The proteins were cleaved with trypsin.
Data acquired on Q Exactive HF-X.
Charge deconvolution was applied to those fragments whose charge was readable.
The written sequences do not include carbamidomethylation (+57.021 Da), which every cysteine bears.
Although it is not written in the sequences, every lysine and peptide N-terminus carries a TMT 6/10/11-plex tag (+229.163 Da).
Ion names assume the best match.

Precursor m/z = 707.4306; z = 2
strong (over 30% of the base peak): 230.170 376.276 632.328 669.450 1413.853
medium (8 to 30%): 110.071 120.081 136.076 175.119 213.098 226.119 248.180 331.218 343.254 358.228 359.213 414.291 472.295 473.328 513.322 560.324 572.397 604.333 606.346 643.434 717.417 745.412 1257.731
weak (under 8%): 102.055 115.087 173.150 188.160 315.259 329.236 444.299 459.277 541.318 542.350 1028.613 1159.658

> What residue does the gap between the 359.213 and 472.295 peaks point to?
Difference 113.082, in line with leucine or isoleucine (L/I) (residue mass 113.084).

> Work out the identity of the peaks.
{"102.06": "imm(E)", "230.17": "intact tag", "331.22": "a1", "359.21": "b1", "376.28": "y1", "444.30": "a2", "472.30": "b2", "572.40": "y3", "604.33": "a3", "632.33": "b3", "669.45": "y4", "717.42": "a4", "745.41": "b4", "1413.85": "prec"}

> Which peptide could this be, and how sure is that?
ELCLPPVK
Certainty: confident

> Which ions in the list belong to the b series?
b1, b2, b3 and b4.

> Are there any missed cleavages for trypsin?
Zero.

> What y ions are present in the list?
y1, y3 and y4.

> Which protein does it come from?
Iron-sulfur cluster assembly enzyme ISCU (ISCU, Q9H1K1), residues 128 to 135.